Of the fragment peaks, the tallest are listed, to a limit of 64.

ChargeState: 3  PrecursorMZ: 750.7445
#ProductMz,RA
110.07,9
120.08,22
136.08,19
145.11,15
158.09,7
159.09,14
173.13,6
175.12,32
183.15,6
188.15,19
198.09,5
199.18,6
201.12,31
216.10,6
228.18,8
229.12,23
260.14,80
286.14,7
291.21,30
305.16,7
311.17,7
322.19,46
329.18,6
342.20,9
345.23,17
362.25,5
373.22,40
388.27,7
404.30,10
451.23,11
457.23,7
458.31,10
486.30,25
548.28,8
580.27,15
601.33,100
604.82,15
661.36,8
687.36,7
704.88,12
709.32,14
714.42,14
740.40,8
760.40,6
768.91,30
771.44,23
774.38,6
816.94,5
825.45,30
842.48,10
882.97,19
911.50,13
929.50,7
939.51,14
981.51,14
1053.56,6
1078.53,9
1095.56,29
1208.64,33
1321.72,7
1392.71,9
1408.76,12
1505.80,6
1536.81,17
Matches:
1. [+144.1021]-DILDIGASILNK[+144.1021]EEEFR: 99%
Modifications: an iTRAQ 4-plex tag on the N-terminus and an iTRAQ 4-plex tag on K12
Elemental formula: C94[13C]6H164N24[15N]2O32
Monoisotopic mass: 2249.2147 Da
Cleavages seen: 16 of 16
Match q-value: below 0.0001
Organism: Mus musculus
Observed mass: 2249.212 Da
Stretches of unproven order: none
Annotated peaks: 601.33 (b4) | 260.14 (b1) | 322.19 (y2) | 373.22 (b2) | 1208.64 (y8) | 175.12 (y1) | 201.12 (internal SI) | 825.45 (y13^2) | 768.91 (y12^2) | 1095.56 (y7) | 486.30 (b3) | 771.44 (b6) | 229.12 (internal LD) | 120.08 (imm. F) | 882.97 (y14^2) | 1536.81 (y12) | 345.23 (a2) | 145.11 (tag ion) | 580.27 (y4) | 604.82 (y8^2) | 714.42 (b5) | 939.51 (y15^2) | 709.32 (y5) | 981.51 (y6) | 911.50 (b8-H2O) | 1408.76 (y10) | 704.88 (y10^2) | 451.23 (y3) | 458.31 (a3) | 842.48 (b7) | 1078.53 (y7-NH3) | 342.20 (internal ILD) | 661.36 (y9^2) | 548.28 (y7^2) | 740.40 (y11^2) | 1321.72 (y9) | 305.16 (y2-NH3) | 929.50 (b8) | 286.14 (internal DIG) | 158.09 (y1-NH3) | 216.10 (internal GAS) | 760.40 (y12-NH3^2) | 329.18 (internal IGAS) | 173.13 (internal SI-CO) | 816.94 (y13-NH3^2) | 198.09 (internal GAS-H2O)

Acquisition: Source organism: Mus musculus. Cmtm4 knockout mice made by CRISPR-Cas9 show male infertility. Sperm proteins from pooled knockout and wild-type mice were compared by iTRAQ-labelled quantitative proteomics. Peptides were produced with trypsin as the protease. Recorded on Q Exactive.